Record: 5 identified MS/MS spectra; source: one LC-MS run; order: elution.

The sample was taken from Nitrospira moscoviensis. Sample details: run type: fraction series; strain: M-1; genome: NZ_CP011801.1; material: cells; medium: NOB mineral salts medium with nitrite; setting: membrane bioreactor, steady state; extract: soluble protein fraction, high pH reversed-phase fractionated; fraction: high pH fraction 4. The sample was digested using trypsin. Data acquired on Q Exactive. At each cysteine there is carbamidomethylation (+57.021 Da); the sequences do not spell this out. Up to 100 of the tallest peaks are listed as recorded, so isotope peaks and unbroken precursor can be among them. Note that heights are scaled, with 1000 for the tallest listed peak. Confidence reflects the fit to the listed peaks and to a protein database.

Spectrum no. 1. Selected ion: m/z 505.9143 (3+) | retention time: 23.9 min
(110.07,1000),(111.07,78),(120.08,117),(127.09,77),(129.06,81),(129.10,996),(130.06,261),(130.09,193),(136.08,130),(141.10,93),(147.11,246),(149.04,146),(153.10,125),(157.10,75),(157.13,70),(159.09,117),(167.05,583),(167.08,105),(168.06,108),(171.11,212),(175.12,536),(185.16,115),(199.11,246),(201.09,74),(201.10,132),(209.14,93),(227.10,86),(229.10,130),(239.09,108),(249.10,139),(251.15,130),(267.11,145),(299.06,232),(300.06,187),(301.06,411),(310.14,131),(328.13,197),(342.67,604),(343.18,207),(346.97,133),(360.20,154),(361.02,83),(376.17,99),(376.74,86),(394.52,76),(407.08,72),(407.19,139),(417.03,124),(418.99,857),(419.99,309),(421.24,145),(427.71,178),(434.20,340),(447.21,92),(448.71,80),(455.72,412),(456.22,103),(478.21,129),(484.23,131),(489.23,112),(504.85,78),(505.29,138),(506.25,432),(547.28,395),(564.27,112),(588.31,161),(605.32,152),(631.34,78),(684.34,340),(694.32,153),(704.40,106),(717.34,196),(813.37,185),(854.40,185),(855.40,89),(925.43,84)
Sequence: KSPMFAHEVEGQR (confidence 0.99)
PTMs: none | Calculated monoisotopic mass: 1514.7300 Da | Precursor mass error: -5.9 ppm | From protein: UTP--glucose-1-phosphate uridylyltransferase (galU, A0A0K2GG59) | Species: Nitrospira moscoviensis | Stretches of unproven order: S2-P3, M4-F5, V9-E10, G11-Q12
Annotation:
immonium H 110.07
immonium H isotope 111.07
immonium F 120.08
b3 2+ 157.10
y1 175.12
b2-NH3 199.11
y3 360.20
internal-PMF 376.17
y7 2+ 427.71
b8-H2O 2+ 455.72
b8-H2O 2+ isotope 456.22
y5 588.31
y12 2+ 694.32
y6 717.34
y7 854.40
y7 isotope 855.40
y8 925.43

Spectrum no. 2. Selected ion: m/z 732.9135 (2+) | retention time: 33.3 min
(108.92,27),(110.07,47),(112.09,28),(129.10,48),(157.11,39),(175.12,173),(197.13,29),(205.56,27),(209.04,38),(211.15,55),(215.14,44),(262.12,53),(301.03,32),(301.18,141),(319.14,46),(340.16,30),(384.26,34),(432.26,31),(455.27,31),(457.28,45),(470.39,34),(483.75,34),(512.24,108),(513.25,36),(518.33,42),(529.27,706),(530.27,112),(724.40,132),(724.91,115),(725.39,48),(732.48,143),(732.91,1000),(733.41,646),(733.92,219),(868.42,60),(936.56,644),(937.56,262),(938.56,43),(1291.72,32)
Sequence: RVTGDPNQPVLLR (confidence 0.90)
PTMs: none | Calculated monoisotopic mass: 1463.8209 Da | Precursor mass error: -5.7 ppm | From protein: HTH luxR-type domain-containing protein (NITMOv2_3419, A0A0K2GFT1) | Species: Nitrospira moscoviensis | Stretches of unproven order: R1-D5, P6-Q8, P9-L12
Annotation:
immonium R-NH3 112.09
y1-H2O 157.11
y1 175.12
internal-PV 197.13
internal-PNQ 340.16
y3-NH3 384.26
b5-NH3 512.24
b5-NH3 isotope 513.25
b5 529.27
b5 isotope 530.27
p-NH3 2+ 724.40
p-NH3 2+ isotope 724.91
p 2+ 732.91
p 2+ isotope 733.41
p 2+ 2nd isotope 733.92
b8 868.42
y8 936.56
y8 isotope 937.56
y8 2nd isotope 938.56
y12-NH3 1291.72

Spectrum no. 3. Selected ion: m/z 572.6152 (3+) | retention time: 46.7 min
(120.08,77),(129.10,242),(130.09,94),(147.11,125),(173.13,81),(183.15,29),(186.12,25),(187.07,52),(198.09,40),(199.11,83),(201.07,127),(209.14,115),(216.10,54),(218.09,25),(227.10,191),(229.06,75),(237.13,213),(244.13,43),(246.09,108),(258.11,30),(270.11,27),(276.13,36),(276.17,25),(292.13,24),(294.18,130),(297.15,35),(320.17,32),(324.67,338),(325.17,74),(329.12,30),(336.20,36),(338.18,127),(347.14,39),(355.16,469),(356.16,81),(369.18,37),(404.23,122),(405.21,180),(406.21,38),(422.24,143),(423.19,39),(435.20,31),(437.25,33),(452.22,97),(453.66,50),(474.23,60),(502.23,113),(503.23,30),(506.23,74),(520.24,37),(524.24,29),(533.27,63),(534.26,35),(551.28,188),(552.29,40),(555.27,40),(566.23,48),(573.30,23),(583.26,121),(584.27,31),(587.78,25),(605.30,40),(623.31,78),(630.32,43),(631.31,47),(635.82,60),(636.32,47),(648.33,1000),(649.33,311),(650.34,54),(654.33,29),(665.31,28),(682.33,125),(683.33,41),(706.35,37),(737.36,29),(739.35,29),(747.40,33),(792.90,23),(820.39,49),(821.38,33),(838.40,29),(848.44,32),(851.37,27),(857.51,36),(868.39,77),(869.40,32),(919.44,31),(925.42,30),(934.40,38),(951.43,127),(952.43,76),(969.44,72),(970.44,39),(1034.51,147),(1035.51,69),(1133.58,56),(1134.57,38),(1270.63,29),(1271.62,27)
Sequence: MNTVHVGETVPEQFK (confidence 0.99)
PTMs: none | Calculated monoisotopic mass: 1714.8349 Da | Precursor mass error: -6.5 ppm | From protein: Bacterioferritin (bfrB, A0A0K2G8K8) | Species: Nitrospira moscoviensis | Stretches of unproven order: none
Annotation:
immonium F 120.08
y1-H2O 129.10
y1-NH3 130.09
y1 147.11
internal-GE 187.07
internal-NT-H2O 198.09
internal-PE-CO 199.11
internal-VH-CO 209.14
internal-NT 216.10
a2 218.09
internal-PE 227.10
b2-NH3 229.06
internal-VH 237.13
b2 246.09
internal-EQ 258.11
internal-QF 276.13
y2-H2O 276.17
b5 2+ 292.13
y2 294.18
internal-TVH-H2O 320.17
y5 2+ 324.67
y5 2+ isotope 325.17
b3-H2O 329.12
internal-VHV 336.20
internal-TVH 338.18
b3 347.14
internal-PEQ 355.16
internal-PEQ isotope 356.16
y3-H2O 404.23
y3-NH3 405.21
y3-NH3 isotope 406.21
y3 422.24
internal-HVGE 423.19
internal-TVHV 437.25
internal-NTVH 452.22
internal-PEQF 502.23
internal-PEQF isotope 503.23
y4-H2O 533.27
y4 551.28
y4 isotope 552.29
a5 555.27
b5-NH3 566.23
b5 583.26
b5 isotope 584.27
y5-H2O 630.32
y5-NH3 631.31
y11 2+ 635.82
y11 2+ isotope 636.32
y5 648.33
y5 isotope 649.33
y5 2nd isotope 650.34
a6 654.33
b6-NH3 665.31
b6 682.33
b6 isotope 683.33
b7 739.35
y6 747.40
y14 2+ 792.90
y7 848.44
b8-NH3 851.37
b8 868.39
b8 isotope 869.40
b9-H2O 951.43
b9-H2O isotope 952.43
b9 969.44
b9 isotope 970.44
y9 1034.51
y9 isotope 1035.51
y10 1133.58
y10 isotope 1134.57
y11 1270.63

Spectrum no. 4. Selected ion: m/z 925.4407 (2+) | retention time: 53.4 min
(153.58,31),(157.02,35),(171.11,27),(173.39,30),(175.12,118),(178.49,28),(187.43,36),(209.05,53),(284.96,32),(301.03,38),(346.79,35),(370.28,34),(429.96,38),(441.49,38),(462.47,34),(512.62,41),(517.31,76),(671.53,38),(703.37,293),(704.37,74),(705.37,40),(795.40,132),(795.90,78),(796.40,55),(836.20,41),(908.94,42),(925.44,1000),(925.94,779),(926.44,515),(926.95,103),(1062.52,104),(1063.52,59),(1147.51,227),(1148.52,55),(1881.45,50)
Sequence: MEGGLGSRPFDGEGLATR (confidence 0.90)
PTMs: none | Calculated monoisotopic mass: 1848.8788 Da | Precursor mass error: -6.5 ppm | From protein: Peptidase U62 (pmbA, A0A0K2GA68) | Species: Nitrospira moscoviensis | Stretches of unproven order: M1-E2, G3-R8, P9-D11, G12-E13, G14-T17
Annotation:
internal-GL 171.11
y1 175.12
y5 517.31
y7 703.37
y7 isotope 704.37
y16 2+ 795.40
y16 2+ isotope 795.90
y16 2+ 2nd isotope 796.40
p 2+ 925.44
p 2+ isotope 925.94
p 2+ 2nd isotope 926.44
p 2+ 3rd isotope 926.95
y10 1062.52
y10 isotope 1063.52
b11 1147.51
b11 isotope 1148.52

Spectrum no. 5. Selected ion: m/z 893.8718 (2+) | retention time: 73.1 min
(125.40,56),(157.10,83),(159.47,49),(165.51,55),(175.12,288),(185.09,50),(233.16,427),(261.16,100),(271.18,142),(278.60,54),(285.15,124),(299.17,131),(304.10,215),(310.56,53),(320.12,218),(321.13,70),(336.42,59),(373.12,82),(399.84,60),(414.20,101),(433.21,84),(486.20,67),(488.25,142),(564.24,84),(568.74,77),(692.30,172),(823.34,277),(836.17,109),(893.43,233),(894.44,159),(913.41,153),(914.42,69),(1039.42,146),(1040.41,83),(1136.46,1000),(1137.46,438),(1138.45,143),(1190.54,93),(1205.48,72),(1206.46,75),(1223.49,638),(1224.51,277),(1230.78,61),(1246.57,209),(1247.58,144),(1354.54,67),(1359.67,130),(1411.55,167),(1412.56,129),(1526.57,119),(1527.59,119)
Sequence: LFDGMSPSEMQEMER (confidence 0.99)
PTMs: none | Calculated monoisotopic mass: 1785.7372 Da | Precursor mass error: -4.6 ppm | From protein: Transcriptional regulator (NITMOv2_4136, A0A0K2GHS5) | Species: Nitrospira moscoviensis | Stretches of unproven order: L1-F2, S8-E9, E12-E14
Annotation:
internal-SP-CO 157.10
y1 175.12
internal-SP 185.09
a2 233.16
b2 261.16
internal-DGM 304.10
internal-FDG 320.12
internal-FDG isotope 321.13
b4 433.21
b5 564.24
y9 2+ 568.74
y5 692.30
y6 823.34
y8 1039.42
y8 isotope 1040.41
y9 1136.46
y9 isotope 1137.46
b11-H2O 1205.48
b11-NH3 1206.46
b11 1223.49
y11 1354.54
y12 1411.55
y12 isotope 1412.56
y13 1526.57
y13 isotope 1527.59